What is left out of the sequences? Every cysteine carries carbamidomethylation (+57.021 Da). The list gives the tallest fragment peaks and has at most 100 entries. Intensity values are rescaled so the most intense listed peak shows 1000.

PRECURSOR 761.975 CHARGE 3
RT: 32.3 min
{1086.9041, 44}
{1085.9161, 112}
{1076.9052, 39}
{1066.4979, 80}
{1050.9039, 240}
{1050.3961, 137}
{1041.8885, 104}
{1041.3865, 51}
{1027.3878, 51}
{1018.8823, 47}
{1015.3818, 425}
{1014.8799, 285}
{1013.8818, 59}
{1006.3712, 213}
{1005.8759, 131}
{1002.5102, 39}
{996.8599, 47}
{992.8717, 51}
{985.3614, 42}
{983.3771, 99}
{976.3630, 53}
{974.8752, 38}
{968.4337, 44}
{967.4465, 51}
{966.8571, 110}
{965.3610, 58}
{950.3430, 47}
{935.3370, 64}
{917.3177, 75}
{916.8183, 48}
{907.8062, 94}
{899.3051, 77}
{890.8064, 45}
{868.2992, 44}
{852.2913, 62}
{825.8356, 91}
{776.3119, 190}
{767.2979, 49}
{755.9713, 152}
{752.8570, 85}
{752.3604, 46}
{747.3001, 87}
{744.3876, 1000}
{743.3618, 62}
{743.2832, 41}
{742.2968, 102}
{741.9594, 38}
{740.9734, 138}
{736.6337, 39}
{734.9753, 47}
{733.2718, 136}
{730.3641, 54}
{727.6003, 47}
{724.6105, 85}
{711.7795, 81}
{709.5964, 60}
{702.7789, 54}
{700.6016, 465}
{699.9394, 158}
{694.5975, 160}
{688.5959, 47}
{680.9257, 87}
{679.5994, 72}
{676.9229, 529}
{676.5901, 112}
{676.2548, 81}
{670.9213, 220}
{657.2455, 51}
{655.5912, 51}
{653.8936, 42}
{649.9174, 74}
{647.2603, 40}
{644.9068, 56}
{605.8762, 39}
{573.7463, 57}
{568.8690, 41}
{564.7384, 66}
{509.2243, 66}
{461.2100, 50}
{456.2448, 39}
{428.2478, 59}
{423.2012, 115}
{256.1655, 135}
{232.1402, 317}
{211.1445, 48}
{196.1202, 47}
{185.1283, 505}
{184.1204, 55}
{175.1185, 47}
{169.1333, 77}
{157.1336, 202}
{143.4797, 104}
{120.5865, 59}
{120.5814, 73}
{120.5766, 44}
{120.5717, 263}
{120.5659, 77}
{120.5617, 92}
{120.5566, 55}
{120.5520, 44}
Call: LAAPVEVEEM(ox)EGDNNRNDGR plus an iron(III) ion in place of three protons (+52.911 Da), site not determined - fairly confident
From protein: Condensin complex subunit dpy-26 (dpy-26, G5EGE9); Residues: 665-684; Organism: Caenorhabditis elegans; Measured neutral mass: 2282.903 Da
Fragment annotation:
676.92 → y17^3
185.13 → b2
700.60 → y18^3
1015.38 → y17^2 M+1
232.14 → y2
1014.88 → y17^2
1050.90 → y18^2 M+1
1006.37 → y17-NH3^2
157.13 → a2
776.31 → y13^2
755.97 → prec-H2O^3
1050.40 → y18^2
256.17 → b3
1005.88 → y17-H2O^2
423.20 → y7^2
1085.92 → y19^2
1041.89 → y18-NH3^2
907.81 → y15-H2O^2
825.84 → y14^2
711.78 → y12^2
917.32 → y15^2 M+1
564.74 → y10-H2O^2
509.22 → y9^2
573.75 → y10^2
702.78 → y12-H2O^2
1041.39 → y18-H2O^2
461.21 → y4
767.30 → y13-H2O^2
916.82 → y15^2
175.12 → y1
647.26 → y11^2
1076.91 → y19-H2O^2

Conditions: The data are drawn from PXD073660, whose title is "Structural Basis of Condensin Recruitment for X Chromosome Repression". Derived from Caenorhabditis elegans. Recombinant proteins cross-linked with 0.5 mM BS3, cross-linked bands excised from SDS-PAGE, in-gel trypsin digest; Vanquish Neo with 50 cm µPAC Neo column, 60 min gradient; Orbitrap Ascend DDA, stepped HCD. Sample details: treatment: BS3 cross-linking; dose: 0.5 mM BS3; extract: in-gel trypsin digest of cross-linked bands. Proteins were proteolysed with trypsin. The instrument was Orbitrap Ascend.